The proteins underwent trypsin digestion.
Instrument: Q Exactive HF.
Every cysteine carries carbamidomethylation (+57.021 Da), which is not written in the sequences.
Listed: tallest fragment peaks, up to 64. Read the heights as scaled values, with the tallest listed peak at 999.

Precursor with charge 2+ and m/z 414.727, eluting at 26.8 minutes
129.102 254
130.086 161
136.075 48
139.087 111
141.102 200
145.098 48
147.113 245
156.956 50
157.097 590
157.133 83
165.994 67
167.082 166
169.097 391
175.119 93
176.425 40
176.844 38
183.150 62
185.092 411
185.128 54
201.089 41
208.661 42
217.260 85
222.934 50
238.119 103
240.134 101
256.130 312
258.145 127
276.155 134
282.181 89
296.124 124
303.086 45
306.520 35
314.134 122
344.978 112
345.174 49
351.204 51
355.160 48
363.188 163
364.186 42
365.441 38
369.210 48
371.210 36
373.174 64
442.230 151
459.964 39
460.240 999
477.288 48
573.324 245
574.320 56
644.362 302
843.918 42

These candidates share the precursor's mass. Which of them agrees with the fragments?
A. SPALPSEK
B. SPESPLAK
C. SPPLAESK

A, which is SPALPSEK. Matched b and y ions by option: 10 for A, 5 for B and 5 for C.

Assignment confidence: 0.99
Explained peaks: y1-H2O = 129.102 | y1-NH3 = 130.086 | internal PA-CO = 141.102 | y1 = 147.113 | a2 = 157.097 | internal AL-CO = 157.133 | b2-H2O = 167.082 | internal PA = 169.097 | b2 = 185.092 | internal AL = 185.128 | b3-H2O = 238.119 | b3 = 256.130 | y2-H2O = 258.145 | y2 = 276.155 | internal PAL = 282.181 | internal PSE-H2O = 296.124 | internal PSE = 314.134 | y3-H2O = 345.174 | b4-H2O = 351.204 | y3 = 363.188 | b4 = 369.210 | y7++ = 371.210 | y4-H2O = 442.230 | y4 = 460.240 | y5 = 573.324 | y6 = 644.362